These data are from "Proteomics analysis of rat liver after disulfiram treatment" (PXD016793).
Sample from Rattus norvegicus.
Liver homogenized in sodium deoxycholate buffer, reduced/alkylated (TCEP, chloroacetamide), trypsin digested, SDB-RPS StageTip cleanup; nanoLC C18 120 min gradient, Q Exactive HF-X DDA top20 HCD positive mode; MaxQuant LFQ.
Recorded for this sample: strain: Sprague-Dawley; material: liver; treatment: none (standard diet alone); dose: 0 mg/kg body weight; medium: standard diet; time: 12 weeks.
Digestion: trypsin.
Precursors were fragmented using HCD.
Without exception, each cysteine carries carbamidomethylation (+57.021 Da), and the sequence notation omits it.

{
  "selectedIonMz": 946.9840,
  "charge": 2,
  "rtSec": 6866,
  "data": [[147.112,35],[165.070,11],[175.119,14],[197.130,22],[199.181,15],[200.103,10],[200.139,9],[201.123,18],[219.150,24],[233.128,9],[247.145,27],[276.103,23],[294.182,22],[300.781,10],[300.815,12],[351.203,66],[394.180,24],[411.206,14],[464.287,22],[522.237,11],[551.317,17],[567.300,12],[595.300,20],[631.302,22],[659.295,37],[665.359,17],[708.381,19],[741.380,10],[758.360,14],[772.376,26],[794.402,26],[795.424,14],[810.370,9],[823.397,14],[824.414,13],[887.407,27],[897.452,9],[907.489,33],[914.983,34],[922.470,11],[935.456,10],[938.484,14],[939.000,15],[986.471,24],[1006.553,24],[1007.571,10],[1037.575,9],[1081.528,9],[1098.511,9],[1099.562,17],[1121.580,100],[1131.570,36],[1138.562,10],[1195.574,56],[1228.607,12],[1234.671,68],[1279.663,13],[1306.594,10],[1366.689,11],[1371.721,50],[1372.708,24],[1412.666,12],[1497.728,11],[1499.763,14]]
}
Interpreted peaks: 1121.580: y10, 1234.671: y11, 351.203: y3, 1371.721: y12, 659.295: b5, 147.112: y1, 914.983: precursor-CH4SO 2+, 907.489: y8, 887.407: b7, 247.145: b2, 794.402: y7, 772.376: b6, 394.180: b3, 986.471: b8, 219.150: a2, 1006.553: y9, 276.103: M[Oxidation]Q internal, 631.302: a5, 464.287: y4, 294.182: y2, 595.300: b5-CH4SO, 708.381: b6-CH4SO, 201.123: SL internal, 1099.562: b9, 665.359: y6, 551.317: y5, 1499.763: y13, 1228.607: b10, 1412.666: b12-NH3, 522.237: b4, 922.470: b8-CH4SO, 741.380: y13-H2O 2+, 897.452: y15 2+
Putative peptide: VFM[Oxidation]QHIDVLENSLGFK
Estimated probability: 0.99
Formula: C86H133N21O25S
Calculated mass: 1891.9502 Da
Error: +1.7 ppm
Explained intensity: 67%
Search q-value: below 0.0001
Residues the ladder does not order: none